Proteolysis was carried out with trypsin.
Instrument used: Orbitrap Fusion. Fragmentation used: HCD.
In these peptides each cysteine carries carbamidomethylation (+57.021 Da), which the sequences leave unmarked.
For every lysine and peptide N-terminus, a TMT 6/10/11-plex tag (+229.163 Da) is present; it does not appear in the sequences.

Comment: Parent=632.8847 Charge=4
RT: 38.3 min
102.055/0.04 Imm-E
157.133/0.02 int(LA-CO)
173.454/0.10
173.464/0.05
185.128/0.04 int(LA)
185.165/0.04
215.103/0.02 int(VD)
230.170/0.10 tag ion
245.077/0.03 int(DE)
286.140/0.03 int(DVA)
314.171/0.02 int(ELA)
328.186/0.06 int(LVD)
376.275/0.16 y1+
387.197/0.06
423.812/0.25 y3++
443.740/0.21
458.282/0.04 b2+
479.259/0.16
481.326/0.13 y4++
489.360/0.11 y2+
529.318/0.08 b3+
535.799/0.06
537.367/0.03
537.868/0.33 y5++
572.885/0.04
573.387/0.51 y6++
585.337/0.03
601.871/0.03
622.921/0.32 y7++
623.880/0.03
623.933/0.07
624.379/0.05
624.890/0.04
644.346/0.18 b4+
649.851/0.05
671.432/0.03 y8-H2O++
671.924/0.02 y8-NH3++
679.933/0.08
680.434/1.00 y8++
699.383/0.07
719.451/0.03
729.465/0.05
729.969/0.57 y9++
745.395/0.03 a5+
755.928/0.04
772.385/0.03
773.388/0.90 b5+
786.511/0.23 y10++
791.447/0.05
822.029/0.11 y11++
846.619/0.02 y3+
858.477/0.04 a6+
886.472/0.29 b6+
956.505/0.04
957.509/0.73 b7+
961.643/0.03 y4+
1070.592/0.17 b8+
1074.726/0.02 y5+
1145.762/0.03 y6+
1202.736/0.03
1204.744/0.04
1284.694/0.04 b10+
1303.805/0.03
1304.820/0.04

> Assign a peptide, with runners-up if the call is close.
1) DLADELALVDVALDKLK, 99%

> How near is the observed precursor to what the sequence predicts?
The calculated m/z is 632.8843, so the error is +0.6 ppm.

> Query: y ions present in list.
y1, y2, y3, y4, y5, y6, y7, y8, y9, y10 and y11.